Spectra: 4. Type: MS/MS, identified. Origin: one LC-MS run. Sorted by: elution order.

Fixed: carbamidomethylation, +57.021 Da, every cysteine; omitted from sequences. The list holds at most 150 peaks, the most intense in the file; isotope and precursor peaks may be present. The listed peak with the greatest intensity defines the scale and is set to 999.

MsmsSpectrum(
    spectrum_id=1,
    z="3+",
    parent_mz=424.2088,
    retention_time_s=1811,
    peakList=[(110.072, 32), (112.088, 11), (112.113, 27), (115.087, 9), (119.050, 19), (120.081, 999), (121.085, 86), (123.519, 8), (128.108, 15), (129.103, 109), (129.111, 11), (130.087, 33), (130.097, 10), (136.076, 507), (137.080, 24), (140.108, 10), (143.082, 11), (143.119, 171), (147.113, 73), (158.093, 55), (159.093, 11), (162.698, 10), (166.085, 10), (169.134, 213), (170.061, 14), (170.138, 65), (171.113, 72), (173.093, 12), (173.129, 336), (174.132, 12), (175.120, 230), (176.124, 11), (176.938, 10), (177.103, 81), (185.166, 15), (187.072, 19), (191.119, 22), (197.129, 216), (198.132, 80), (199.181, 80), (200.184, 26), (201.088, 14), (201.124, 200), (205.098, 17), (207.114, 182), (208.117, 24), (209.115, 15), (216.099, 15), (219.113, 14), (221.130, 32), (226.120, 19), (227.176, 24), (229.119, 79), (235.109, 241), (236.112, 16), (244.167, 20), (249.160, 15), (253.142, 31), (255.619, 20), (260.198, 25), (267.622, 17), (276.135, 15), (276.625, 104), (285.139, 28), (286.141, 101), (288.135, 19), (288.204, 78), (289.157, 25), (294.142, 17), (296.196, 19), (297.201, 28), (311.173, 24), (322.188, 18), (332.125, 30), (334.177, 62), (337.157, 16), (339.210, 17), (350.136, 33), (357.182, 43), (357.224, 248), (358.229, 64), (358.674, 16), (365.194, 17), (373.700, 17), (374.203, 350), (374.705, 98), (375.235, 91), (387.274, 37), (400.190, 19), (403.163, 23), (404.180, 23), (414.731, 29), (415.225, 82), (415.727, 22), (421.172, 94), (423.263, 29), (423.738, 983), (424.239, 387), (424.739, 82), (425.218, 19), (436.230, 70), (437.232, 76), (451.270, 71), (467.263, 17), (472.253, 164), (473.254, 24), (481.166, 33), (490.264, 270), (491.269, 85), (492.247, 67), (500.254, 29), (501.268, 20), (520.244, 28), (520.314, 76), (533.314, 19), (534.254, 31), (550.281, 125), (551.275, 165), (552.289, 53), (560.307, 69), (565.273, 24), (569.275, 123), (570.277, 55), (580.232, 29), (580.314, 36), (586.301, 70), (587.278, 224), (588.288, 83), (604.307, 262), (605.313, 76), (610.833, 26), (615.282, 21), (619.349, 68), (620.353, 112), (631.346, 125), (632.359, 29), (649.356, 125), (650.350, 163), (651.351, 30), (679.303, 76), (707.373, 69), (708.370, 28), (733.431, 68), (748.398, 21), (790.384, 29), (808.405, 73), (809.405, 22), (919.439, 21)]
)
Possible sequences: {"YAVEGFNDSLR": 0.99}
Bonds covered: 9 of 10
Source protein: Dehydrogenase/reductase SDR family member 9 (DHRS9, Q9BPW9)
Residues: 181-191
Order not shown by the fragments: Y1-A2
Annotated peaks: 120.081 Imm-F, 136.076 Imm-Y, 173.129 SL-CO internal, 490.264 y4+, 604.307 y5+, 357.224 y3-H2O+, 235.109 b2+, 175.120 y1+, 587.278 y5-NH3+, 201.124 SL internal, 207.114 a2+, 143.119 AV-CO internal, 472.253 y4-H2O+, 286.141 VEG internal, 375.235 y3+, 121.085 Imm-F 13C, 491.269 y4+ 13C, 177.103 GF-CO internal, 229.119 VE internal, 288.204 y2+, 605.313 y5+ 13C, 808.405 y7+, 171.113 AV internal, 586.301 y5-H2O+, 492.247 a5+, 358.229 y3-H2O+ 13C, 334.177 b3+, 158.093 y1-NH3+, 790.384 y7-H2O+, 520.244 b5+, 137.080 Imm-Y 13C, 473.254 y4-H2O+ 13C, 208.117 a2+ 13C, 809.405 y7+ 13C, 919.439 y8-H2O+, 187.072 EG internal, 205.098 GF internal, 294.142 y5-NH3++, 236.112 b2+ 13C, 174.132 SL-CO internal 13C, 176.124 y1+ 13C, 112.088 Imm-R-NH3

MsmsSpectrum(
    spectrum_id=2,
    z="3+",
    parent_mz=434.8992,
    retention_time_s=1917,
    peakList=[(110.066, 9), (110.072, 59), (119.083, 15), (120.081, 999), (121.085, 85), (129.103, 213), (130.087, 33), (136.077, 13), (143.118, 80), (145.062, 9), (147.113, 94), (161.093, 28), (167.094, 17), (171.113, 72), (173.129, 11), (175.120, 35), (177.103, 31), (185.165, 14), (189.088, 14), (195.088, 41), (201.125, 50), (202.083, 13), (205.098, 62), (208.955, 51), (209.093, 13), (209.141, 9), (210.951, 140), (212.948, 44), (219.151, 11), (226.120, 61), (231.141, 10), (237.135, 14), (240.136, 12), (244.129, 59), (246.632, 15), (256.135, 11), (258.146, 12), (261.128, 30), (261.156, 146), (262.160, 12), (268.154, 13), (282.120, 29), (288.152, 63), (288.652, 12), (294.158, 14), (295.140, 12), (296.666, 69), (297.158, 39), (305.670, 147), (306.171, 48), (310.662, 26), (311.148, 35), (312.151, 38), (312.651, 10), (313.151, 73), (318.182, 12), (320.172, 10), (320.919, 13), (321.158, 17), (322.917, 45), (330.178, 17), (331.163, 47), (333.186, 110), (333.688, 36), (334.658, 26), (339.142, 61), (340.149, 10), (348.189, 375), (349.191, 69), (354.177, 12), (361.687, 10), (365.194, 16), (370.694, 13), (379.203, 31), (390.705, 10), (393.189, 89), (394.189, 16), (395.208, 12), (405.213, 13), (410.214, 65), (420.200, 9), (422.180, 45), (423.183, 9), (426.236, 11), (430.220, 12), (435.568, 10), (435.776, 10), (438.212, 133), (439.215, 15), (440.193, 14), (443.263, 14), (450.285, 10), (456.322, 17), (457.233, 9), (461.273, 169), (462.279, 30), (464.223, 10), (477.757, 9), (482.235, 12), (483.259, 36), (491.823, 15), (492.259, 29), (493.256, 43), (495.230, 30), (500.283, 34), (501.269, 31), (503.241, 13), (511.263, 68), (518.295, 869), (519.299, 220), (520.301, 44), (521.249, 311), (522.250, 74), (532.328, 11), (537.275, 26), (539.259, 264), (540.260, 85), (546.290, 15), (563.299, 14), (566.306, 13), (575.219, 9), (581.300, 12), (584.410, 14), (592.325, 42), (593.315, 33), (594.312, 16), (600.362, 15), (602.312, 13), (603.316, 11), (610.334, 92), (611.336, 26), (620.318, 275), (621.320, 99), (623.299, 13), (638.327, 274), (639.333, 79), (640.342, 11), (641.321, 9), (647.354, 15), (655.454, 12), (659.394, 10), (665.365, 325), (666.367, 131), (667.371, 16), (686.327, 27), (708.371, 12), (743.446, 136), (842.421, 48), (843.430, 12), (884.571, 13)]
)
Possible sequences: {"GSGHVTVFGLSNK": 0.99}
Bonds covered: 11 of 12
Source protein: Cysteine-rich hydrophobic domain-containing protein 2 (CHIC2, Q9UKJ5)
Residues: 34-46
Order not shown by the fragments: G1-S2
Annotated peaks: 120.081 Imm-F, 518.295 y5+, 348.189 y3+, 665.365 y6+, 521.249 b6-H2O+, 620.318 b7-H2O+, 638.327 b7+, 539.259 b6+, 519.299 y5+ 13C, 129.103 y1-H2O+, 461.273 y4+, 261.156 y2+, 438.212 b5+, 666.367 y6+ 13C, 333.186 y6++, 621.320 b7-H2O+ 13C, 147.113 y1+, 610.334 a7+, 540.260 b6+ 13C, 121.085 Imm-F 13C, 143.118 GL-CO internal, 639.333 b7+ 13C, 522.250 b6-H2O+ 13C, 171.113 GL internal, 349.191 y3+ 13C, 511.263 a6+, 410.214 a5+, 205.098 FG internal, 339.142 b4+, 110.072 Imm-H, 244.129 y2-NH3+, 201.125 VT internal, 842.421 b9+, 331.163 y3-NH3+, 520.301 y5+ 13C2, 195.088 GH internal, 333.688 y6++ 13C, 311.148 a4+, 500.283 y5-H2O+, 130.087 y1-NH3+, 501.269 y5-NH3+, 177.103 FG-CO internal, 462.279 y4+ 13C, 261.128 b6-H2O++, 282.120 SGH internal, 611.336 a7+ 13C, 310.662 b7-H2O++, 167.094 GH-CO internal, 330.178 y3-H2O+, 667.371 y6+ 13C2, 647.354 y6-H2O+, 439.215 b5+ 13C, 443.263 y4-H2O+, 237.135 HV internal, 294.158 GHV internal, 202.083 b3+, 405.213 TVFG internal, 262.160 y2+ 13C, 843.430 b9+ 13C, 258.146 GLS internal, 240.136 GLS-H2O internal, 318.182 FGL internal, 395.208 GHVT internal, 640.342 b7+ 13C2, 173.129 VT-CO internal, 231.141 y4++, 340.149 b4+ 13C, 420.200 b5-H2O+, 209.141 HV-CO internal, 145.062 b2+

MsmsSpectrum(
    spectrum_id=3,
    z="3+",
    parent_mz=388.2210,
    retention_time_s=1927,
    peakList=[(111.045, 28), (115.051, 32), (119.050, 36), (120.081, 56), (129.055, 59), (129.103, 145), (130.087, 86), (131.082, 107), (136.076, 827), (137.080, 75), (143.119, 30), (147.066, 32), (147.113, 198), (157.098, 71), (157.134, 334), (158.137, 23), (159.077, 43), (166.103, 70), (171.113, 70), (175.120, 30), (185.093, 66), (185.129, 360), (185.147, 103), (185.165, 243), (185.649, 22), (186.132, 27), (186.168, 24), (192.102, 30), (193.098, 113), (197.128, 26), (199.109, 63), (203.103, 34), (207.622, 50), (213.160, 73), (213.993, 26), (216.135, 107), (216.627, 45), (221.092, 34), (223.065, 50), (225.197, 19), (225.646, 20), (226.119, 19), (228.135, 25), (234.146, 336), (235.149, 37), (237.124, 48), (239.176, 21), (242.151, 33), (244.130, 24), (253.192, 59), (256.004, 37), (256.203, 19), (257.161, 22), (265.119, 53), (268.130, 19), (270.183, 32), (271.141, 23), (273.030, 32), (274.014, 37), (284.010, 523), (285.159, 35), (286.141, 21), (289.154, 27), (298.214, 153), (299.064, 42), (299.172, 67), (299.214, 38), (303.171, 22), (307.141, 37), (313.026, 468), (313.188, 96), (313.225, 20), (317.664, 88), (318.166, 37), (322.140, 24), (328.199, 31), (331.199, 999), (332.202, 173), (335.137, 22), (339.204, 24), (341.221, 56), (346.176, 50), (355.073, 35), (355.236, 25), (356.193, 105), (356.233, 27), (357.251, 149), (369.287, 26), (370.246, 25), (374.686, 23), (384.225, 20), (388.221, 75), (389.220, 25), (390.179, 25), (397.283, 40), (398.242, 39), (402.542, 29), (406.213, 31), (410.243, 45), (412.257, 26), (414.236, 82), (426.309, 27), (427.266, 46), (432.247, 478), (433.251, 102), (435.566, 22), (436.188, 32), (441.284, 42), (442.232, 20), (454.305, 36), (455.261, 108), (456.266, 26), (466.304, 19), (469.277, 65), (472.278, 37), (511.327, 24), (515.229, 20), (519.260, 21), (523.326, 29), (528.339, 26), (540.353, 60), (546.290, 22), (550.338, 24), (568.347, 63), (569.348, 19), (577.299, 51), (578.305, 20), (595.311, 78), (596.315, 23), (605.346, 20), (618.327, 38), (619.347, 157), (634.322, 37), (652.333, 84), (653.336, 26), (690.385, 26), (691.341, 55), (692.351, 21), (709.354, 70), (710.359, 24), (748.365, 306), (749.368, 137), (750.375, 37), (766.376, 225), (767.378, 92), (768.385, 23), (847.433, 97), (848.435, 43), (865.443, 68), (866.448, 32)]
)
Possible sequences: {"LAIVGGGYTPSK": 0.99}
Bonds covered: 10 of 11
Source protein: Dehydrogenase/reductase SDR family member 9 (DHRS9, Q9BPW9)
Residues: 169-180
Order not shown by the fragments: L1-A2
Annotated peaks: 331.199 y3+, 136.076 Imm-Y, 432.247 y4+, 185.129 b2+, 234.146 y2+, 157.134 a2+, 748.365 y8-H2O+, 185.165 IV-CO internal, 766.376 y8+, 147.113 y1+, 332.202 y3+ 13C, 298.214 b3+, 129.103 y1-H2O+, 749.368 y8-H2O+ 13C, 193.098 GY-CO internal, 216.135 y2-H2O+, 433.251 y4+ 13C, 847.433 y9-H2O+, 313.188 y3-H2O+, 767.378 y8+ 13C, 317.664 y6-H2O++, 130.087 y1-NH3+, 652.333 y6+, 414.236 y4-H2O+, 595.311 y5+, 137.080 Imm-Y 13C, 388.221 precursor+++, 213.160 IV internal, 157.098 y3-H2O++, 709.354 y7+, 171.113 TP-CO internal, 166.103 y3++, 865.443 y9+, 185.093 PS internal, 199.109 TP internal, 568.347 b7+, 540.353 a7+, 341.221 AIVG internal, 691.341 y7-H2O+, 265.119 YT internal, 577.299 y5-H2O+, 346.176 y7-H2O++, 207.622 y4-H2O++, 237.124 YT-CO internal, 216.627 y4++, 848.435 y9-H2O+ 13C, 397.283 b4+, 299.214 b3+ 13C, 634.322 y6-H2O+, 750.375 y8-H2O+ 13C2, 235.149 y2+ 13C, 318.166 y6-H2O++ 13C, 454.305 b5+, 221.092 GY internal, 866.448 y9+ 13C, 115.051 GG internal, 270.183 IVG internal, 426.309 a5+, 289.154 y5-H2O++, 369.287 a4+, 653.336 y6+ 13C, 186.168 IV-CO internal 13C, 322.140 GYT internal, 710.359 y7+ 13C, 550.338 b7-H2O+, 511.327 b6+, 374.686 y8-H2O++, 271.141 VGGG internal, 768.385 y8+ 13C2, 158.137 a2+ 13C, 596.315 y5+ 13C, 335.137 GGGY internal, 286.141 TPS internal, 578.305 y5-H2O+ 13C, 268.130 TPS-H2O internal, 569.348 b7+ 13C

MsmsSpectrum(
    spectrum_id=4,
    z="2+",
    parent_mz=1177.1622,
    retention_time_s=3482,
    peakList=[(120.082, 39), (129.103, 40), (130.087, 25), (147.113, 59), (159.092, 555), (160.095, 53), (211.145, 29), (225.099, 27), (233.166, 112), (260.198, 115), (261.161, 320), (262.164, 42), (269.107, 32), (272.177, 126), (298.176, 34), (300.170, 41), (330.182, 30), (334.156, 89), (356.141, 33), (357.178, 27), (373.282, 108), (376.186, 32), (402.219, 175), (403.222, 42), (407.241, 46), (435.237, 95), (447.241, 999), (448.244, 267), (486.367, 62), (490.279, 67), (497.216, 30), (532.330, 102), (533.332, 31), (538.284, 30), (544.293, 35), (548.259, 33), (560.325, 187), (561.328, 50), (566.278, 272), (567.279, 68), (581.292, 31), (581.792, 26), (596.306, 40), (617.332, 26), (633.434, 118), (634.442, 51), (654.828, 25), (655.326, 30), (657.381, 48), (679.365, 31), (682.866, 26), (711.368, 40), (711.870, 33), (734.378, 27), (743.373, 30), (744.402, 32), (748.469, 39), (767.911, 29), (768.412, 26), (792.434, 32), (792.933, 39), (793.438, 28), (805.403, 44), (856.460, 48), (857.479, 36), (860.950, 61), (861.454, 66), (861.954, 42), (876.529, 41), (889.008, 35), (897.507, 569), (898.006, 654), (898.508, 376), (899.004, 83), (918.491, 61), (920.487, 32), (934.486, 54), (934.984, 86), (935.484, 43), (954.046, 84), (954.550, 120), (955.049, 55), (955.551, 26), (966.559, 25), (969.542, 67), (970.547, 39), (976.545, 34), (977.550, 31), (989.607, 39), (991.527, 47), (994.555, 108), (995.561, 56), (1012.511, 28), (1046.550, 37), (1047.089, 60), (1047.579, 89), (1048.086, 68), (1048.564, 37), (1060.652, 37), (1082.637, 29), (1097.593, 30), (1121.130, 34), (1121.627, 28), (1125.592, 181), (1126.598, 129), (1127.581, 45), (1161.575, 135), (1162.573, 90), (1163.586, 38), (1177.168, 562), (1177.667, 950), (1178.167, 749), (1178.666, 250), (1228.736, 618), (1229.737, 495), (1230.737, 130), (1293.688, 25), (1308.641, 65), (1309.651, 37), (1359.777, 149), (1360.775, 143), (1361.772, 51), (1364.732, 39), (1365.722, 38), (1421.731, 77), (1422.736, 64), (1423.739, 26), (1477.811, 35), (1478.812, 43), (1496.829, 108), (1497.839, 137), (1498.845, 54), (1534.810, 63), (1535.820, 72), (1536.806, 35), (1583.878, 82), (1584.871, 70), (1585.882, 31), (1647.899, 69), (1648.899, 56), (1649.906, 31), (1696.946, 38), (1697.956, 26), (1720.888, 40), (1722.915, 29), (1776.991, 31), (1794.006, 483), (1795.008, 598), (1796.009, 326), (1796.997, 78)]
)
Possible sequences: {"IFWIPLSHMPAALQDFLLLK": 0.99}
Bonds covered: 17 of 19
Source protein: Dehydrogenase/reductase SDR family member 9 (DHRS9, Q9BPW9)
Residues: 289-308
Order not shown by the fragments: I1-F2, P10-A11
Annotated peaks: 447.241 b3+, 1177.667 precursor++ 13C, 1178.167 precursor++ 13C2, 898.006 y16++ 13C, 1228.736 y11+, 1795.008 y16+ 13C, 897.507 y16++, 1177.168 precursor++, 159.092 Imm-W, 1229.737 y11+ 13C, 1794.006 y16+, 898.508 y16++ 13C2, 1796.009 y16+ 13C2, 261.161 b2+, 566.278 PLSHM internal, 448.244 b3+ 13C, 1178.666 precursor++ 13C3, 560.325 b4+, 1125.592 b9+, 1359.777 y12+, 1360.775 y12+ 13C, 1497.839 y13+ 13C, 1230.737 y11+ 13C2, 1126.598 b9+ 13C, 272.177 WI-CO internal, 954.550 y17++ 13C, 633.434 y5+, 260.198 y2+, 233.166 a2+, 373.282 y3+, 1496.829 y13+, 994.555 b8+, 532.330 a4+, 435.237 PLSH internal, 1047.579 b18++, 334.156 FW internal, 934.984 b16++ 13C, 954.046 y17++, 899.004 y16++ 13C3, 1583.878 y14+, 1584.871 y14+ 13C, 1048.086 b18++ 13C, 567.279 PLSHM internal 13C, 861.454 b15++ 13C, 486.367 y4+, 860.950 b15++, 1047.089 y18++, 147.113 y1+, 995.561 b8+ 13C, 955.049 y17++ 13C2, 1498.845 y13+ 13C2, 934.486 b16++, 160.095 Imm-W 13C, 634.442 y5+ 13C, 1361.772 y12+ 13C2, 561.328 b4+ 13C, 657.381 b5+, 1478.812 y13-H2O+, 935.484 b16++ 13C2, 861.954 b15++ 13C2, 262.164 b2+ 13C, 876.529 y7+, 300.170 WI internal, 129.103 y1-H2O+, 1720.888 b15+, 596.306 PAALQD internal, 748.469 y6+, 120.082 Imm-F, 1364.732 b12+, 792.933 y14++ 13C, 989.607 y8+, 1696.946 y15+, 1060.652 y9+, 1477.811 b13+, 544.293 FWIP internal, 298.176 PLS internal, 976.545 b8-H2O+, 356.141 SHM internal, 269.107 HM internal, 376.186 DFL internal, 792.434 y14++, 1776.991 y16-NH3+, 1585.882 y14+ 13C2, 533.332 a4+ 13C, 977.550 b8-H2O+ 13C, 1097.593 a9+, 211.145 IP internal, 793.438 y14++ 13C2, 225.099 SH internal, 357.178 LQD internal, 682.866 b12++, 955.551 y17++ 13C3, 1697.956 y15+ 13C, 966.559 a8+, 1293.688 b11+, 130.087 y1-NH3+

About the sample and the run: Material from Homo sapiens was analysed. Digestion of the proteins employed trypsin. Fragmentation was done with HCD.